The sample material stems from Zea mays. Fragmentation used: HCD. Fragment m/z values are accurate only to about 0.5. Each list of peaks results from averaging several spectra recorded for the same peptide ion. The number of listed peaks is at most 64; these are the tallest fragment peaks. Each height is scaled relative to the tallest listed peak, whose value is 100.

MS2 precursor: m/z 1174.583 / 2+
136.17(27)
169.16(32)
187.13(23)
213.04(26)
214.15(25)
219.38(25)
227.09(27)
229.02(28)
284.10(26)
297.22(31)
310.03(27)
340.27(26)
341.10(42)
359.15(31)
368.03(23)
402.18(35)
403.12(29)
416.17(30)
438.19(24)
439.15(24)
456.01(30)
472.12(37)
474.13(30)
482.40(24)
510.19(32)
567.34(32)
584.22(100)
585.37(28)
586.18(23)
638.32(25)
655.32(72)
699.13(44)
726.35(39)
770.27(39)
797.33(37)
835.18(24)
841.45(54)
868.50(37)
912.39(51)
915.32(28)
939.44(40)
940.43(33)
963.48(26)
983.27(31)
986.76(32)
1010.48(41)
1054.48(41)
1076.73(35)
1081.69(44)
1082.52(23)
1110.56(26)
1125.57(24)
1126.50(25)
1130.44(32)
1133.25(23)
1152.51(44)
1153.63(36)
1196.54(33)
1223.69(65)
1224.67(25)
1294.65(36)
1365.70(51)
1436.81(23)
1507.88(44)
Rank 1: (ac)-STAGDPAGAAAAAAAAAAAAAAAPAPSGR
Est. probability: 99%
Lower-ranked matches: nothing close
Modifications: acetylation on the N-terminus | Intensity explained: 63% | Cleavages seen: 20 of 28 | Order not shown by the fragments: T2-G4, P6-G8, P24-A25, P26-R29
Fragment ions: 584.22 -> y_6, 655.32 -> y_7, 1223.69 -> y_15, 841.45 -> b_10, 912.39 -> b_11, 1365.70 -> y_17, 1507.88 -> y_19, 1152.51 -> y_14, 699.13 -> b_8, 1081.69 -> y_13, 341.10 -> b_4-18, 1054.48 -> b_13, 1010.48 -> y_12, 939.44 -> y_11, 726.35 -> y_8, 770.27 -> b_9, 868.50 -> y_10, 797.33 -> y_9, 1294.65 -> y_16, 1153.63 -> y_14 13C, 1196.54 -> b_15, 983.27 -> b_12, 359.15 -> b_4, 416.17 -> y_4, 474.13 -> b_5, 456.01 -> b_5-18, 585.37 -> y_6 13C, 213.04 -> b_2-18, 1110.56 -> y_28^2, 284.10 -> b_3-18, 638.32 -> y_7-17, 1224.67 -> y_15 13C, 1125.57 -> b_14, 1082.52 -> y_13 13C, 1436.81 -> y_18